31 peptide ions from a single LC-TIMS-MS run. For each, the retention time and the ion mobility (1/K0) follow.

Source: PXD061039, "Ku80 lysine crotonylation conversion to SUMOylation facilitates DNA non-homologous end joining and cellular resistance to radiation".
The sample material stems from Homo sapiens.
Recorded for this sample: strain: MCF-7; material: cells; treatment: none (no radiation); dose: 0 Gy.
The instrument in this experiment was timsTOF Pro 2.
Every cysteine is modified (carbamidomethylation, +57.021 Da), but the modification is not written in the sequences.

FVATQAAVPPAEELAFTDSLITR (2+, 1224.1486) RT 78.1 min; 1/K0 = 1.331
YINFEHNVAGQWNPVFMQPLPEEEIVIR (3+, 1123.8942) RT 79.5 min; 1/K0 = 1.089
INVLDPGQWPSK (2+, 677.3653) RT 47.8 min; 1/K0 = 0.970
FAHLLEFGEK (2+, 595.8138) RT 34.5 min; 1/K0 = 0.928
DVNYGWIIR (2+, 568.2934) RT 53.7 min; 1/K0 = 0.886
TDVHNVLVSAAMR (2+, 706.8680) RT 29.3 min; 1/K0 = 1.019
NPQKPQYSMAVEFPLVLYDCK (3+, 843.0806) RT 68.7 min; 1/K0 = 0.953
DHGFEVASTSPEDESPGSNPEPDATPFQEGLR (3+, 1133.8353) RT 49.5 min; 1/K0 = 1.055
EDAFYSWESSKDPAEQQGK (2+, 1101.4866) RT 30.0 min; 1/K0 = 1.208
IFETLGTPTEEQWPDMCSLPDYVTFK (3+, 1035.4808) RT 81.6 min; 1/K0 = 1.048
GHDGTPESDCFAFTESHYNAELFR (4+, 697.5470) RT 47.6 min; 1/K0 = 0.946
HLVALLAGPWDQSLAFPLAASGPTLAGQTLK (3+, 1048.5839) RT 84.5 min; 1/K0 = 1.103
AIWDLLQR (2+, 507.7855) RT 61.9 min; 1/K0 = 0.848
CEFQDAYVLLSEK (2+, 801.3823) RT 55.8 min; 1/K0 = 1.059
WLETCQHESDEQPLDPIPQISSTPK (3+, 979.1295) RT 52.0 min; 1/K0 = 1.007
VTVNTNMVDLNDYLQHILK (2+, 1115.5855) RT 78.2 min; 1/K0 = 1.278
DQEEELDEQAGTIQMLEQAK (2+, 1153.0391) RT 56.2 min; 1/K0 = 1.247
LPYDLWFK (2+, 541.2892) RT 62.8 min; 1/K0 = 0.885
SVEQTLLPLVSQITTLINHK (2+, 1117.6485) RT 86.8 min; 1/K0 = 1.261
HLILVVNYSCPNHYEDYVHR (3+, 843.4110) RT 38.4 min; 1/K0 = 1.026
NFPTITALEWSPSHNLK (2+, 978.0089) RT 59.0 min; 1/K0 = 1.254
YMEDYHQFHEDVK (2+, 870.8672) RT 16.2 min; 1/K0 = 1.104
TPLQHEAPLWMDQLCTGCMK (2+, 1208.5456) RT 54.0 min; 1/K0 = 1.287
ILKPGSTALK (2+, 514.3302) RT 8.2 min; 1/K0 = 0.883
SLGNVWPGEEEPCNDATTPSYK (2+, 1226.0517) RT 43.0 min; 1/K0 = 1.261
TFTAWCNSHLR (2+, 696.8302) RT 21.1 min; 1/K0 = 0.988
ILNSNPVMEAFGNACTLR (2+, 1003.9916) RT 63.8 min; 1/K0 = 1.186
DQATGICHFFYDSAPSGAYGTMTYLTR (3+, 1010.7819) RT 71.7 min; 1/K0 = 1.061
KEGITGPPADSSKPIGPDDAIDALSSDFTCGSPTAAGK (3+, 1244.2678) RT 58.4 min; 1/K0 = 1.140
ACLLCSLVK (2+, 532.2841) RT 41.6 min; 1/K0 = 0.883
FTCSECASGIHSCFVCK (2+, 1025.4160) RT 21.9 min; 1/K0 = 1.210